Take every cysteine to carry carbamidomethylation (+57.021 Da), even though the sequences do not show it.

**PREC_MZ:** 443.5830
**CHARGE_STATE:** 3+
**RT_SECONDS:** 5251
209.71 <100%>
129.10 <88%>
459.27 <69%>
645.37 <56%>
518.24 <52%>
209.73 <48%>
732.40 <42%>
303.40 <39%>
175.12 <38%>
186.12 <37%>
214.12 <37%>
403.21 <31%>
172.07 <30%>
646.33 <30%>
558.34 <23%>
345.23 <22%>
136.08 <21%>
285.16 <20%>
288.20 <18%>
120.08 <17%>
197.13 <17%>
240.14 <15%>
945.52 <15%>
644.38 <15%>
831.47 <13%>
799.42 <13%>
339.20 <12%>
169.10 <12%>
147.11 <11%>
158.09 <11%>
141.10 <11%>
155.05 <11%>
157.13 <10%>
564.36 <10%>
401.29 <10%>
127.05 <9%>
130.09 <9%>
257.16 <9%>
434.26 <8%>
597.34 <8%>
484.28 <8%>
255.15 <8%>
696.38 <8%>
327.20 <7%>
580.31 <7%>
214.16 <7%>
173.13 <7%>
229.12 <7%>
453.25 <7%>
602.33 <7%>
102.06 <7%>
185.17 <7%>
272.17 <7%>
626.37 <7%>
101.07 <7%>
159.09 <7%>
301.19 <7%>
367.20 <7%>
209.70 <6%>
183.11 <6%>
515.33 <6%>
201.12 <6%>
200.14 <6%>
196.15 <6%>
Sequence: GNIVNVSSVNGIR
Probability: 0.99
Molecular formula: C55H97N19O19
Precursor mass error: +4.8 ppm
Neutral mass: 1327.727 Da
Order not shown by the fragments: G1-N2
Interpreted peaks:
| m/z | ion |
|---|---|
| 155.05 | b2-NH3 |
| 158.09 | y1-NH3 |
| 172.07 | b2 |
| 175.12 | y1 |
| 257.16 | a3 |
| 285.16 | b3 |
| 288.20 | y2 |
| 327.20 | internal-NIV |
| 345.23 | y3 |
| 367.20 | b4-NH3 |
| 459.27 | y4 |
| 558.34 | y5 |
| 580.31 | b6-NH3 |
| 597.34 | b6 |
| 645.37 | y6 |
| 732.40 | y7 |
| 831.47 | y8 |
| 945.52 | y9 |

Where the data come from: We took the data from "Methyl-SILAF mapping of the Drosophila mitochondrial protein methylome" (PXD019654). This sample is of Drosophila melanogaster origin. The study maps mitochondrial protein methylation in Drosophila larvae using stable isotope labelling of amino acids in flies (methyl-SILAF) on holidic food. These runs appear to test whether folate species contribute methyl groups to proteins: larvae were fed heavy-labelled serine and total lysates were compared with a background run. Digestion was done with trypsin. Peptide fragmentation: HCD.